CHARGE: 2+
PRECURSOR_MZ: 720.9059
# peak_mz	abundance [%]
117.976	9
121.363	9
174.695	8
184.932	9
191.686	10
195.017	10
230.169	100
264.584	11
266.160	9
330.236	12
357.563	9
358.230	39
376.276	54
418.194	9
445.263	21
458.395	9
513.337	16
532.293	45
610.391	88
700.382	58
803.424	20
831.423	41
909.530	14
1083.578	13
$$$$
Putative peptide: (tmt)-QSSPAMPHK(tmt) (prob. 99%)
Formula: C57[13C]8H107N15[15N]2O17S
Precursor mass error: +0.8 ppm
Intensity explained: 80%
Bonds covered: 7 of 8
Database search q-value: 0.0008
Protein match: TRAF2 and NCK-interacting protein kinase (TNIK, Q9UKE5)
Peak annotations: {"y1": 376.28, "y2": 513.34, "y3": 610.39, "y6": 909.53, "y8": 1083.58, "b1": 358.23, "b2": 445.26, "b3": 532.29, "b5": 700.38, "b6": 831.42, "a1": 330.24, "intact tag": 230.17}

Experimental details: Biological source: Homo sapiens. Recorded for this sample: material: lysate mix of HEK293, K-562, HepG2 cells and placenta; method: kinobeads pull-down, TMT labelled. enzyme=trypsin.